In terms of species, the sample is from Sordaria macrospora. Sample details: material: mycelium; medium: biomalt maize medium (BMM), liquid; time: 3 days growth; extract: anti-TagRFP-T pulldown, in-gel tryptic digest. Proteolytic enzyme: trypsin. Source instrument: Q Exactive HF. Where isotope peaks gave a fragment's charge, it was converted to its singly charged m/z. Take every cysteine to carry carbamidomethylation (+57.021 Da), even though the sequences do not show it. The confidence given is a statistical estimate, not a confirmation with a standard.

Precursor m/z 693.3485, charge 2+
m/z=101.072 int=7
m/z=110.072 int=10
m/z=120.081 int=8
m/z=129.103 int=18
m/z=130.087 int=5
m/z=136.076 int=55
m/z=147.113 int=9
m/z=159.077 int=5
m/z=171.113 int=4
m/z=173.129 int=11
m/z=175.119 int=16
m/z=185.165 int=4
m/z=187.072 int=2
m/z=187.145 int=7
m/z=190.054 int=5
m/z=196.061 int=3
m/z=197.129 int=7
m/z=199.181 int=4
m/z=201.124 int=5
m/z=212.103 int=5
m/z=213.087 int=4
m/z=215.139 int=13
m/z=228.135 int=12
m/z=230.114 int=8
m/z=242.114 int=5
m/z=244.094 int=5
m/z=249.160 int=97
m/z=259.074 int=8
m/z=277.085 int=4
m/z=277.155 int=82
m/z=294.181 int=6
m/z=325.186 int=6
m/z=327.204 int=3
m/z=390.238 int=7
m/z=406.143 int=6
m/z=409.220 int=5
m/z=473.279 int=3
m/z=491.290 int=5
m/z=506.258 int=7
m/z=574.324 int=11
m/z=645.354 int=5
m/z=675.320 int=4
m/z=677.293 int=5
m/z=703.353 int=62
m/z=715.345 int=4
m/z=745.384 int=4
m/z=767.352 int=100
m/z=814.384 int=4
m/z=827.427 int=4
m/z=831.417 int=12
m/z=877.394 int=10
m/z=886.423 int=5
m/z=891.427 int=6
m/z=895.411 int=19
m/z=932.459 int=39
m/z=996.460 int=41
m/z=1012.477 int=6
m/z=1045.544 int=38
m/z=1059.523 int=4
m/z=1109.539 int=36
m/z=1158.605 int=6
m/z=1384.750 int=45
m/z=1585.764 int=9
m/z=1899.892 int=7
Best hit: YIITQPNM(ox)YAR
Probability: 99%
Modified residues: oxidation on M8 | Chemical formula: C62H96N16O18S | Monoisotopic mass: 1384.6809 Da | Precursor error: +1.1 ppm | Share of listed intensity explained: 69% | Bond coverage: 6 of 10 | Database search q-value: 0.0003 | Protein match: Oxysterol-binding protein (SMACR_02977, A0A8S8ZZK9) | Position in protein: 210-220
Fragment ions:
767.352,y6
249.160,a2
277.155,b2
703.353,y6-CH4SO
136.076,imm. Y
996.460,y8
932.459,y8-CH4SO
1045.544,y9-CH4SO
1109.539,y9
895.411,y7
175.119,y1
215.139,internal IT
831.417,y7-CH4SO
230.114,internal TQ
101.072,imm. Q
187.145,internal IT-CO
197.129,internal IT-H2O
390.238,b3
491.290,b4
212.103,internal PN
409.220,y3
473.279,b4-H2O